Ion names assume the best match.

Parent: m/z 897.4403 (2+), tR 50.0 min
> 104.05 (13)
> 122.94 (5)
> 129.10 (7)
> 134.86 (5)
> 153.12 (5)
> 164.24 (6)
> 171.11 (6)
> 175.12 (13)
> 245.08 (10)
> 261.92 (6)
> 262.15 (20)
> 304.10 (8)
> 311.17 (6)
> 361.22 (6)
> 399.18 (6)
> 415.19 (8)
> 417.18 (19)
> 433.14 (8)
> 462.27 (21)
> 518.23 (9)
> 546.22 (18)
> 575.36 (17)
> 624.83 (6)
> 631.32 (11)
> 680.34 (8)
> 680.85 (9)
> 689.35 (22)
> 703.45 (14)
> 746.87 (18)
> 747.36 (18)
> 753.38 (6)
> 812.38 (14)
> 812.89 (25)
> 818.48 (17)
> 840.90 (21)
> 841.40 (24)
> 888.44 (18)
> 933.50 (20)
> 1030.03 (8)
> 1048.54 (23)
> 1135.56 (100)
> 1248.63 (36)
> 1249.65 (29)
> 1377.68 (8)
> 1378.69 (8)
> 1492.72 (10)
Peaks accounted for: 175.12 = y1; 262.15 = y2; 361.22 = y3; 462.27 = y4; 575.36 = y5; 703.45 = y6; 818.48 = y7; 933.50 = y8; 1048.54 = y9; 1135.56 = y10; 1248.63 = y11; 624.83 = y11²⁺; 1377.68 = y12; 689.35 = y12²⁺; 1492.72 = y13; 746.87 = y13²⁺; 812.38 = y14²⁺; 840.90 = y15²⁺; 171.11 = b2; 417.18 = b4; 546.22 = b5; 680.34 = y12-H2O²⁺; 680.85 = y12-NH3²⁺; 399.18 = b4-H2O; 518.23 = a5; 888.44 = parent-H2O²⁺; 245.08 = internal DE; 304.10 = internal GMD; 104.05 = imm(M); 747.36 = y13²⁺ 13C; 841.40 = y15²⁺ 13C; 1378.69 = y12 13C
ID: LGMDELSDDDKLTVSR
Assignment confidence: 99%
PTMs: none; Elemental formula: C73H124N20O30S; Calculated monoisotopic mass: 1792.8513 Da; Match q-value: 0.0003; Protein match: ATP synthase subunit beta (atpD, A0A4P6I4U9); Position in protein: 388-403; Measured neutral mass: 1792.866 Da; Residues whose order the peaks leave open: none

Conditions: The sample: material: cells; genotype: wild type; treatment: electron donor: ethanol; dose: 20 mM; medium: sulfate basal medium with cobalt and vitamin B12; time: mid-exponential phase. Protein cleavage by trypsin. Setup: Orbitrap Exploris 480, HCD.